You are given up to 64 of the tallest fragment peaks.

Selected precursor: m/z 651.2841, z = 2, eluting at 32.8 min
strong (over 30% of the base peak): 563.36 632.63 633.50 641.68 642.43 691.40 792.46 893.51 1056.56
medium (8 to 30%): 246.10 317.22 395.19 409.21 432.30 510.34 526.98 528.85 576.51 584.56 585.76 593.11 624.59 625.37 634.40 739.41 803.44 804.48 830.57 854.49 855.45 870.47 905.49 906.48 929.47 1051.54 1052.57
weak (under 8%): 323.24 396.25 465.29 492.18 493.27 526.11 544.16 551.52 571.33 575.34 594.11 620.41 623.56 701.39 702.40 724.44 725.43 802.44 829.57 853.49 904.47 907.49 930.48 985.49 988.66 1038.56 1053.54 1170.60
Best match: MNYTTQMDAAR
Probability: 99%
Monoisotopic mass: 1300.5540 Da; Intensity explained: 46%; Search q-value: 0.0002; Protein's organism: Clostridioides difficile; Order not shown by the fragments: A9-R11
Fragment matches: precursor-H2O++ (642.43), y8 (893.51), y9 (1056.56), y7 (792.46), y6 (691.40), y5 (563.36), b3 (409.21), y4 (432.30), b2 or y2 (246.10), b4 (510.34), y10++ (585.76), y9++ (528.85), y3 (317.22), b7 (870.47), b6 (739.41), b7-NH3 (853.49), b4-NH3 (493.27), y10 (1170.60), b8 (985.49), b4-H2O (492.18)

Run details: The sample under study is from Clostridioides difficile 630. The study establishes 15N metabolic labeling for relative protein quantification in Clostridioides difficile 630Δerm. Cytosolic proteomes of cells grown in complex medium (BHI) and two minimal media (CDMM, CDCM), harvested in late exponential and early stationary phase in biological triplicates, were spiked with a 15N-labelled heavy standard and compared with label-free quantification (NSAF, LFQ). Conditions of this sample: strain: 630Δerm; material: cells; extract: cytosolic protein fraction; medium: brain heart infusion (BHI) complex medium; time: late exponential phase; internal standard: 15N-labelled cells grown on 15N-CDCM. Proteins were digested with trypsin. MS/MS on LTQ Orbitrap Velos, fragmentation by CID. MS2 resolution: low (0.5 m/z tolerance).